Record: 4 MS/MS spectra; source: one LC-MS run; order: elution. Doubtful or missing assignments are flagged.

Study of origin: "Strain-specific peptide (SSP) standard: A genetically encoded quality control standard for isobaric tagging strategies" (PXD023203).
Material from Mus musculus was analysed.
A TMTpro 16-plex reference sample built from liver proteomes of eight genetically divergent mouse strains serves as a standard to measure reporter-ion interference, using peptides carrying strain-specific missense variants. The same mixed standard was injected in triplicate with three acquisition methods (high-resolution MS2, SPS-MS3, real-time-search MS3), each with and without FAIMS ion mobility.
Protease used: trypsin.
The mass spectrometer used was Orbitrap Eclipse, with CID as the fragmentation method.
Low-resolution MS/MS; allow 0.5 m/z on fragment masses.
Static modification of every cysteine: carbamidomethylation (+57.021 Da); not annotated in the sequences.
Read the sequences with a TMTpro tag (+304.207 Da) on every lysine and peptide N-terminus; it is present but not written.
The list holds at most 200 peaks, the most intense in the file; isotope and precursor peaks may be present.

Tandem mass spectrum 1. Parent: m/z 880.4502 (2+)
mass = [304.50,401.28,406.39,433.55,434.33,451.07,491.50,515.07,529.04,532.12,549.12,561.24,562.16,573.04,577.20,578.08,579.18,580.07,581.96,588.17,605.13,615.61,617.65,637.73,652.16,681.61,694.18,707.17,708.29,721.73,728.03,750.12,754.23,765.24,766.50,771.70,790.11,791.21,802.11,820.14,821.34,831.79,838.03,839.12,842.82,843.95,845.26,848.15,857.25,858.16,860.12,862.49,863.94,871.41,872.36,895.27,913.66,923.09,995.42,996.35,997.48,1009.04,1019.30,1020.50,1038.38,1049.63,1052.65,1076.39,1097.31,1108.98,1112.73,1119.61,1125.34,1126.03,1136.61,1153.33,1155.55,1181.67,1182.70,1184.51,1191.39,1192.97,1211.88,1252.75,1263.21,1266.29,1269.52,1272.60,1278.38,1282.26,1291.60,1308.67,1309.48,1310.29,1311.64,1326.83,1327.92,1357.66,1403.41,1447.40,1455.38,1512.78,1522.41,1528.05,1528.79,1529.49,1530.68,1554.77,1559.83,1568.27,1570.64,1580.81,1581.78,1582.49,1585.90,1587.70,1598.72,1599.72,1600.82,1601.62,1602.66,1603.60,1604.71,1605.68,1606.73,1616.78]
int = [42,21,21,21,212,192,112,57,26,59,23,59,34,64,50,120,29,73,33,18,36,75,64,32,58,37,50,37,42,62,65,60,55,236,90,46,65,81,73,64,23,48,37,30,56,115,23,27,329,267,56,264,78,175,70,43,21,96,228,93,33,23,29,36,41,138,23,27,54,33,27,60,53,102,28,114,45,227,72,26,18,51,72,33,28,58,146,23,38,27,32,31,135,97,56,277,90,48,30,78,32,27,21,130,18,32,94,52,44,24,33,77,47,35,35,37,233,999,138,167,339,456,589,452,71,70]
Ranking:
1) EGSGSS(+27.99)GTGEQK (low)
2) EGSGSSGT(+27.99)GEQK (very low)
3) EGSGS(+27.99)SGTGEQK (very low)
Peak identities, assuming the first: 1326.83: y11, 765.24: y4, 995.42: b8, 1181.67: b10, 434.33: b1 or y1-NH3, 451.07: y1, 871.41: precursor-H2O^2, 1269.52: y10, 1309.48: b11, 578.08: b3, 1310.29: b11 13C, 996.35: b8 13C, 1327.92: y11 13C, 1182.70: b10 13C, 694.18: a5, 708.29: y3, 1038.38: y7, 1020.50: y7-H2O, 1291.60: b11-H2O

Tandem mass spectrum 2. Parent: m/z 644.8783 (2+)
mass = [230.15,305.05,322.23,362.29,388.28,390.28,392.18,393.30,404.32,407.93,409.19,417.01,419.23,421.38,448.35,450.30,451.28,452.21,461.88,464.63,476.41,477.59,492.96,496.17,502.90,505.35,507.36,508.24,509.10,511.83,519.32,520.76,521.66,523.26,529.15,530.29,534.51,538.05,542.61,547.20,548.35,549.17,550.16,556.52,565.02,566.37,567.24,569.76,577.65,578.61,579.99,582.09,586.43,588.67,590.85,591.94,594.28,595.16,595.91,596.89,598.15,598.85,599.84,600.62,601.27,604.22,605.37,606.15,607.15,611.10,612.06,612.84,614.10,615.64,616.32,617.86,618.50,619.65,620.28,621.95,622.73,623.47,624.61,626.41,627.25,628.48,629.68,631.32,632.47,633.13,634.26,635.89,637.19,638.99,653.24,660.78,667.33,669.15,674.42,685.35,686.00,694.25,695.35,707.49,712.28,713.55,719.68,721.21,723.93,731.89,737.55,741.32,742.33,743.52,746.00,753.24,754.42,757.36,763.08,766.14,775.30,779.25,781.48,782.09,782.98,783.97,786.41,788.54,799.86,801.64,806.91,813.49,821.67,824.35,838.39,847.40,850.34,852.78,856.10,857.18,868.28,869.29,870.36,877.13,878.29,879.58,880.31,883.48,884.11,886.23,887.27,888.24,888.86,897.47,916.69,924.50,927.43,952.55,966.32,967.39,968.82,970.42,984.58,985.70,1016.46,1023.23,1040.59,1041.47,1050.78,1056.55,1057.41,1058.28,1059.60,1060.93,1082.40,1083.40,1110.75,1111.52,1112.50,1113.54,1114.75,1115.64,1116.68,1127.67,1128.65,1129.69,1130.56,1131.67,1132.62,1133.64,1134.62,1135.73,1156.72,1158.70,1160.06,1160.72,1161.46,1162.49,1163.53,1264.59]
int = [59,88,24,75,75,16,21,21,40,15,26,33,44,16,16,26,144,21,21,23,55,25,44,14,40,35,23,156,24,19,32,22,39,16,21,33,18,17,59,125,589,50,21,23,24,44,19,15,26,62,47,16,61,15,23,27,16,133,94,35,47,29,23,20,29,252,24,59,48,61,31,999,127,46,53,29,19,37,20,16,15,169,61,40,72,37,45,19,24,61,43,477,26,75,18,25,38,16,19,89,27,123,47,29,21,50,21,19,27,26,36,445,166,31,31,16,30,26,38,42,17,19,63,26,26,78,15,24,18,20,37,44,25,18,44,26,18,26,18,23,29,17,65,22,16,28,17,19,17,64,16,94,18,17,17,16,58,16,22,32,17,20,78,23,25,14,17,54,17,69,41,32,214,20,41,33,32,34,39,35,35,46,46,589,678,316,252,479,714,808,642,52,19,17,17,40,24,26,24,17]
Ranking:
1) GGGAFSGK (high)
Mods: only the fixed ones | Monoisotopic mass: 1287.7432 Da | Matched intensity: 11%
Peak identities: 635.89: precursor-H2O^2, 742.33: y4, 508.24: y2, 451.28: y1, 595.16: y3, 547.20: b4, 694.25: b5, 870.36: y6, 927.43: y7, 695.35: b5 13C, 838.39: b7, 419.23: b2, 743.52: y4 13C, 509.10: y2 13C, 452.21: y1 13C

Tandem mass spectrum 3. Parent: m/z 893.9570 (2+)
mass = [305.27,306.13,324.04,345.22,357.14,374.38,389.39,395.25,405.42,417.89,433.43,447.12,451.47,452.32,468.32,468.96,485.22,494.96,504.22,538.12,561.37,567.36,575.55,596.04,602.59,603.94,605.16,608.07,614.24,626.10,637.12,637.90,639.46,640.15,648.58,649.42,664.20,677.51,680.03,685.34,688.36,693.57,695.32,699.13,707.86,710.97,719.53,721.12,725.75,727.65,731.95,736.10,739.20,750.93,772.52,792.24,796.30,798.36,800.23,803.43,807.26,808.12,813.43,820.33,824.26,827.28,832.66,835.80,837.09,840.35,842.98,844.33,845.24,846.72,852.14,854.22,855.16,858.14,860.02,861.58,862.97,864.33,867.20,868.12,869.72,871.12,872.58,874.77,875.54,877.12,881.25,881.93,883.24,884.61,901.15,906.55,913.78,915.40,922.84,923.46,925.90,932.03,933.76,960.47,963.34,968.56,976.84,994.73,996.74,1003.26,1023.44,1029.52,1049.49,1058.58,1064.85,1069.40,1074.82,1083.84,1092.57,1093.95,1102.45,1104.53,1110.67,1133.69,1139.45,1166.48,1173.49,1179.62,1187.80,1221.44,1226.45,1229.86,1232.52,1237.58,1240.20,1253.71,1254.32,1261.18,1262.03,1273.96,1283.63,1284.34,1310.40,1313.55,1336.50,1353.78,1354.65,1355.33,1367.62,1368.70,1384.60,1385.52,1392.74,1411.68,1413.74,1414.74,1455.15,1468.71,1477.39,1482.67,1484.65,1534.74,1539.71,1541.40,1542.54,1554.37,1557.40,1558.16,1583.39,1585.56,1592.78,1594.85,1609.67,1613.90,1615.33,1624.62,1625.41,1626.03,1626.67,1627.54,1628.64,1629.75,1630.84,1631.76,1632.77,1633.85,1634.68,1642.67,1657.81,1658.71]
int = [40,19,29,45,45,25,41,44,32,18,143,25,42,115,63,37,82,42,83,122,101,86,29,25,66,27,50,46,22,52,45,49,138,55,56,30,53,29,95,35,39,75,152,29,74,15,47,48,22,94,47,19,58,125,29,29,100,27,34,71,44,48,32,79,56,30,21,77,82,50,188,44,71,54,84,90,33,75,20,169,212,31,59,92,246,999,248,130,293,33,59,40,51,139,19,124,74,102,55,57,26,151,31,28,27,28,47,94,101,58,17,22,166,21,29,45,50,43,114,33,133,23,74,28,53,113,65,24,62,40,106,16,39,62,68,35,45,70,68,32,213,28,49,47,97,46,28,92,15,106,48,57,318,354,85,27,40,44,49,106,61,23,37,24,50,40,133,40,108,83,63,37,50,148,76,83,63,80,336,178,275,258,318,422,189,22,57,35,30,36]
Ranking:
1) AGAGSATLS(+27.99)MAYAGAR (low)
Peak identities: 1411.68: y15, 1283.63: y13, 433.43: b2, 1226.45: y12, 915.40: b8-H2O, 561.37: b4, 854.22: y8, 1413.74: b12, 504.22: b3, 719.53: b6, 1594.85: b15-H2O, 855.16: y8 13C, 1414.74: b12 13C, 374.38: y4, 1179.62: b10

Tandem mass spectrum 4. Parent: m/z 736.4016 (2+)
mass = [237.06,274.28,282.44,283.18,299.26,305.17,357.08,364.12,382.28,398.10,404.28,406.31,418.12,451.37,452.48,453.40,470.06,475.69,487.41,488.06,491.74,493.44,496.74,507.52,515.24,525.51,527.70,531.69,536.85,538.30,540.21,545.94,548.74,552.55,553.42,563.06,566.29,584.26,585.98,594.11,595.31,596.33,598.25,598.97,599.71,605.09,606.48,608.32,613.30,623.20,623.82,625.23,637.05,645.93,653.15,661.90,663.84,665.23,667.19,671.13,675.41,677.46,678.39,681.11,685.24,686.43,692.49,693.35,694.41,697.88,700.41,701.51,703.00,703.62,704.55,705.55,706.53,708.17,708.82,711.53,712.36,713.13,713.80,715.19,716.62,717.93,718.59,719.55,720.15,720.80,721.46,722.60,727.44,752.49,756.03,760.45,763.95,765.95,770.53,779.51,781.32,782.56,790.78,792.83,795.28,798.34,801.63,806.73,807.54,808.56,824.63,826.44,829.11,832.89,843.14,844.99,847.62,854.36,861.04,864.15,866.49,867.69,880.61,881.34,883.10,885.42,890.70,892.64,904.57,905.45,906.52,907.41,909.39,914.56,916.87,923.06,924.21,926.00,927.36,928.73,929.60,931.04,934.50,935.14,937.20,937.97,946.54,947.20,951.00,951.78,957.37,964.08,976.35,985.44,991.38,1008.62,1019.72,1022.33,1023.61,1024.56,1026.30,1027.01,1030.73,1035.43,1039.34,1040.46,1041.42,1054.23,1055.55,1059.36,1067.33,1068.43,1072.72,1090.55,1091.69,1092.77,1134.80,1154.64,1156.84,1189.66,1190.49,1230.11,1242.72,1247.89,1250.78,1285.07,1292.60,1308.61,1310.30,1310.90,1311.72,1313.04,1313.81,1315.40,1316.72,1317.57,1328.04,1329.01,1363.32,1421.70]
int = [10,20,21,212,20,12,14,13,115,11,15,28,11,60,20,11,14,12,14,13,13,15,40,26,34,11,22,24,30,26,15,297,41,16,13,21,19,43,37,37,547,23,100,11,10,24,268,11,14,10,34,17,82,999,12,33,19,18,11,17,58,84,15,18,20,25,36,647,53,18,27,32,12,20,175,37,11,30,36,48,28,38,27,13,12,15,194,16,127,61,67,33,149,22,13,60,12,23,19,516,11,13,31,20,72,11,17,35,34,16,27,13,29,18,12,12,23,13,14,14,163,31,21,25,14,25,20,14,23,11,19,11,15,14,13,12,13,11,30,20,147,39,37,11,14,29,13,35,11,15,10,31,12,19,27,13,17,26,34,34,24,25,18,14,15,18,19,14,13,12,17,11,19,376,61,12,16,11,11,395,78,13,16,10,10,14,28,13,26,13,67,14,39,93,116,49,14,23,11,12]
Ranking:
1) TSLSPGSGVVTY (very high)
Mods: only the fixed ones | Monoisotopic mass: 1470.7891 Da | Matched intensity: 33%
Peak identities: 693.35: b4, 779.51: y8, 1189.66: b10, 1090.55: b9, 606.48: b3, 283.18: y2, 866.49: y9, 727.44: precursor-H2O^2, 382.28: y3, 1190.49: b10 13C, 1091.69: b9 13C, 675.41: b4-H2O, 694.41: b4 13C, 934.50: b7, 406.31: b1, 538.30: y5, 847.62: b6